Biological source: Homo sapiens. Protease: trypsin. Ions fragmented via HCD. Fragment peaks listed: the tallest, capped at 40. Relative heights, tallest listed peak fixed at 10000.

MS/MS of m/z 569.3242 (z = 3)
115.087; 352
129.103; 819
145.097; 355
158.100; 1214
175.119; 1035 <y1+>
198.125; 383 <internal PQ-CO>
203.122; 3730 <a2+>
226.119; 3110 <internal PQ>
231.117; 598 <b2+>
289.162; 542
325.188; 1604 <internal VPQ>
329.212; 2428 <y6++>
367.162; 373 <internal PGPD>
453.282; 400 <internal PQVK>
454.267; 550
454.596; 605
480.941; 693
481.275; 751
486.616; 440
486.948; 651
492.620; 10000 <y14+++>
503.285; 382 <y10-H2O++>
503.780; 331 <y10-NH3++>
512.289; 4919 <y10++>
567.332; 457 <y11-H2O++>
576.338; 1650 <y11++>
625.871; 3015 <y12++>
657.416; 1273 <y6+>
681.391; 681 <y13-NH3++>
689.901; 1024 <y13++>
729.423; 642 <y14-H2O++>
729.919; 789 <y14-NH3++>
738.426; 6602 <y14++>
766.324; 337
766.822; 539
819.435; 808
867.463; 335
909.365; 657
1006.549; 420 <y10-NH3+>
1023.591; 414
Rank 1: MVPQVKPGPDGGVLRR
Reliability: fairly high, 90%
Lower-ranked matches: n/a
Mods: none
Monoisotopic mass: 1704.9457 Da
Precursor mass error: +2.9 ppm
Explained intensity: 82%
Observed mass: 1704.951 Da
Residues whose order the peaks leave open: M1-V2, P7-D10, G11-R15